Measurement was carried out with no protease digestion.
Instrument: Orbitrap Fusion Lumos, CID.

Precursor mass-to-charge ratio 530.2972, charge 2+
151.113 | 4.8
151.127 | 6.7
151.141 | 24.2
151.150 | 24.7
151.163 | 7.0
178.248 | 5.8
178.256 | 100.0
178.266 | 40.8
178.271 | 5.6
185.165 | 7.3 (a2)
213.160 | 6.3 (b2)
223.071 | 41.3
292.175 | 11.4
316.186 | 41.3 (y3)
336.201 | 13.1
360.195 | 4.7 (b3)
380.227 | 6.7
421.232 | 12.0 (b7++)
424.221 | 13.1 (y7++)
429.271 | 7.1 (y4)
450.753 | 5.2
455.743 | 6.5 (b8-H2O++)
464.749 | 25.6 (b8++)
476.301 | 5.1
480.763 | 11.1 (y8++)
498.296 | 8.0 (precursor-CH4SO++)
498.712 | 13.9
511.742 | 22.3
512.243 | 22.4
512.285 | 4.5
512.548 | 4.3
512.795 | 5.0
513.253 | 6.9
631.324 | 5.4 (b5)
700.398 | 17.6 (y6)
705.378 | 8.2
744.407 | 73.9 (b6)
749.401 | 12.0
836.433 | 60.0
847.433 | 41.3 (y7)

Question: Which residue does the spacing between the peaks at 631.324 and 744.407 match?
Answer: Subtraction gives 113.083, which matches the residue mass of leucine or isoleucine (L/I) (113.084).

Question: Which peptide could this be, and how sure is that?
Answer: VLM(+15.99)DRLPSL
Confidence: confident, 99%

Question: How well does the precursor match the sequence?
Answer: Referenced to the computed m/z of 530.2970, the error is +0.4 ppm.

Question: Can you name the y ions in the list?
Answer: y3, y4, y6, y7 and y8.

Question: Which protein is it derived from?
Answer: Nucleolar pre-ribosomal-associated protein 1 (URB1, O60287), residues 1340 to 1348.

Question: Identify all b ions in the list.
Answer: b2, b3, b5, b6, b7 and b8.